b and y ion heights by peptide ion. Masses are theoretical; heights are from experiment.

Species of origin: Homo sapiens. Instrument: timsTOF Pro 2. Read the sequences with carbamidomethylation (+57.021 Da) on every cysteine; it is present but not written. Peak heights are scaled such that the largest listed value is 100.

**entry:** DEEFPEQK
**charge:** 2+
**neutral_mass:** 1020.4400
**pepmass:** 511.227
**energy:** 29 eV
m/z|Relative intensity [%]|assignment
245.077|29|b2
275.171|16|y2
374.119|49|b3
404.214|27|y3
501.267|100|y4
521.188|14|b4
648.335|44|y5
747.283|3|b6
777.378|22|y6

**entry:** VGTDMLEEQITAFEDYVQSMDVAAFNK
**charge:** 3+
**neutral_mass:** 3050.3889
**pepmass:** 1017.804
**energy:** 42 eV
m/z|Relative intensity [%]|assignment
479.261|38|y4
550.298|33|y5
617.296|100|b6
744.345|35|y13++
764.394|98|y7
982.466|17|y9
1003.440|20|b9

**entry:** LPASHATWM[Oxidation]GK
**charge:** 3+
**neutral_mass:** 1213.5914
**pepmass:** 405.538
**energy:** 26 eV
m/z|Relative intensity [%]|assignment
319.652|69|y5++
351.170|43|y3
423.700|60|y7++
432.722|48|b8++
467.216|69|y8++
502.735|23|y9++
506.272|35|b5
537.249|42|y4
551.261|100|y10++
638.297|41|y5
709.334|49|y6
846.393|50|y7
933.425|35|y8
1004.462|24|y9

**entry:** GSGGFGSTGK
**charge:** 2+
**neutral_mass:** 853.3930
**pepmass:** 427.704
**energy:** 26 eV
m/z|Relative intensity [%]|assignment
202.082|4|b3
204.134|4|y2
259.104|12|b4
305.182|20|y3
392.214|33|y4
406.172|6|b5
449.235|100|y5
463.194|3|b6
596.304|47|y6
651.273|2|b8
653.325|56|y7
708.295|2|b9
710.347|81|y8
797.379|5|y9

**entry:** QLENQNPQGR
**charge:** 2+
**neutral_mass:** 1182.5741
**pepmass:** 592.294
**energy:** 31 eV
m/z|Relative intensity [%]|assignment
232.140|14|y2
242.150|38|b2
360.199|36|y3
371.193|25|b3
457.252|100|y4
485.235|16|b4
571.295|50|y5
613.294|6|b5
699.353|14|y6
813.396|51|y7
824.390|12|b7
942.439|27|y8
1055.523|14|y9

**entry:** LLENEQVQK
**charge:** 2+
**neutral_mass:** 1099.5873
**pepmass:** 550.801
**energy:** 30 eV
m/z|Relative intensity [%]|assignment
502.298|100|y4
631.341|41|y5
745.384|25|y6
826.430|35|b7
874.427|59|y7
987.511|65|y8

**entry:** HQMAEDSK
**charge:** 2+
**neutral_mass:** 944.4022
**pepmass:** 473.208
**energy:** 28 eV
m/z|Relative intensity [%]|assignment
234.145|98|y2
266.125|91|b2
349.172|49|y3
397.165|22|b3
468.202|100|b4
478.214|100|y4
549.251|67|y5
597.245|76|b5
680.292|53|y6
712.272|51|b6
799.304|53|b7
808.351|58|y7